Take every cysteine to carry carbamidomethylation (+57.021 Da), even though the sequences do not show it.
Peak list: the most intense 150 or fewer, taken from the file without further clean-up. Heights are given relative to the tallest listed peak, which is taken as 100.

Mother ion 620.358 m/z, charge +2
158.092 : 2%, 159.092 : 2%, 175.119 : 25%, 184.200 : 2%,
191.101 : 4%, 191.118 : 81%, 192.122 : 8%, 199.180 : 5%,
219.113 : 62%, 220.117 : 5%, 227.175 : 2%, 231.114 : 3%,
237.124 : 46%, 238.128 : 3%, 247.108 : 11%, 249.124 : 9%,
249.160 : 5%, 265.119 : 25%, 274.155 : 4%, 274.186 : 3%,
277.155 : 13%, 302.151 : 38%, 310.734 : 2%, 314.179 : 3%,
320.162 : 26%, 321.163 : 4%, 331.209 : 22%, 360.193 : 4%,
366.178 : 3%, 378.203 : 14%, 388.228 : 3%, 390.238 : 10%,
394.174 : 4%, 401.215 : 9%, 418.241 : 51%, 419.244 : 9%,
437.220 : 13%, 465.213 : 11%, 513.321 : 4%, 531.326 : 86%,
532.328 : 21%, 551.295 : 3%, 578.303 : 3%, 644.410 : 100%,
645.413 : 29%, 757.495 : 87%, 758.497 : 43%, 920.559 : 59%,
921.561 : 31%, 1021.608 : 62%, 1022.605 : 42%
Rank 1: AFTYLLLSGVR (0.99)
Modifications: none
Backbone bonds with an ion: 9 of 10
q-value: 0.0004
From protein: Cytochrome b-c1 complex subunit Rieske, mitochondrial (risp1, B8BX01)
Position in protein: 6-16
Observed mass: 1238.701 Da
Order not fixed by the main ion series: A1-F2
Ions assigned:
  158.09 y_1-NH3
  175.12 y_1
  191.12 a_2
  192.12 a_2 13C
  199.18 internal LL-CO
  219.11 b_2
  220.12 b_2 13C
  227.18 internal LL
  231.11 internal FT-H2O
  237.12 internal TY-CO
  238.13 internal TY-CO 13C
  247.11 internal TY-H2O
  249.12 internal FT
  249.16 internal YL-CO
  265.12 internal TY
  274.19 y_2
  277.16 internal YL
  302.15 b_3-H2O
  320.16 b_3
  321.16 b_3 13C
  331.21 y_3
  360.19 internal TYL-H2O
  378.20 internal TYL
  390.24 internal YLL
  401.22 y_4-NH3
  418.24 y_4
  419.24 y_4 13C
  465.21 b_4-H2O
  513.32 y_5-H2O
  531.33 y_5
  532.33 y_5 13C
  578.30 b_5-H2O
  644.41 y_6
  645.41 y_6 13C
  757.50 y_7
  758.50 y_7 13C
  920.56 y_8
  921.56 y_8 13C
  1021.61 y_9
  1022.61 y_9 13C

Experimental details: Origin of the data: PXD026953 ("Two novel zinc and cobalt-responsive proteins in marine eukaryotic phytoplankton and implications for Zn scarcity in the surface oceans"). Sample details: organism: Thalassiosira pseudonana; strain: CCMP1335; material: whole cells; treatment: cobalt added (no zinc); time: log phase; medium: EDTA-buffered trace metal seawater medium. The sample was digested using trypsin. MS/MS acquired on Q Exactive.